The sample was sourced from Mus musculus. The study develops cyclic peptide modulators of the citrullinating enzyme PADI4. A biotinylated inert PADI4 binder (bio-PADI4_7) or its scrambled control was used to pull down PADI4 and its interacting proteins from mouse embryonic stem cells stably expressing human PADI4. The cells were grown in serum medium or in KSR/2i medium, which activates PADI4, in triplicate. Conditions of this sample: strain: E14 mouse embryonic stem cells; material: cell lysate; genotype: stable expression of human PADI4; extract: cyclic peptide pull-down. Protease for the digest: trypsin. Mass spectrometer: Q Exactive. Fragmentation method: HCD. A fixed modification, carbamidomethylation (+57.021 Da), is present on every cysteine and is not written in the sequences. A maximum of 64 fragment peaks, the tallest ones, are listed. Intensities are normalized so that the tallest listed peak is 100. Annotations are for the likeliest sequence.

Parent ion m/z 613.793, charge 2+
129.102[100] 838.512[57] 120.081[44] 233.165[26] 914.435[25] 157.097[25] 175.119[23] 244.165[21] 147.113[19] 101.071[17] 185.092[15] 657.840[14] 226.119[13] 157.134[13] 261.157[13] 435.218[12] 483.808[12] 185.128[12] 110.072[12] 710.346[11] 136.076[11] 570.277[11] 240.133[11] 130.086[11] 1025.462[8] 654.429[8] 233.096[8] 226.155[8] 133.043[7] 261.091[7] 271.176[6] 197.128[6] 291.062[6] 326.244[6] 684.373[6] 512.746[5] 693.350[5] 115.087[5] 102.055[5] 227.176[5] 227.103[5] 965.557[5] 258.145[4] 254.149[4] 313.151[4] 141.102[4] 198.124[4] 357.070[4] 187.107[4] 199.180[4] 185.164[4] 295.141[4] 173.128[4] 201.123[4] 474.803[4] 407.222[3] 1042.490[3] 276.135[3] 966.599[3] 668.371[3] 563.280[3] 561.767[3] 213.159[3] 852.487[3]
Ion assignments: imm(Q) = 101.071; imm(F) = 120.081; y1-18 = 129.102; y1-17 = 130.086; y1 = 147.113; a2 = 157.097; b2 = 185.092; y2 = 261.157; b3-18 = 295.141; b3 = 313.151; y4 = 435.218; y9-18^2 = 512.746; y10-17^2 = 561.767; y5 = 563.280; y10^2 = 570.277; y6 = 710.346; y8 = 914.435; y9-17 = 1025.462; y9 = 1042.490
Call: SPQGFFQSSNK [confident, 99%]
Calculated monoisotopic mass: 1225.5728 Da
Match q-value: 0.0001
Source protein: Transcriptional repressor NF-X1 (Nfx1, B1AY10)
Observed mass: 1225.571 Da
Residues the ladder does not order: G4-F5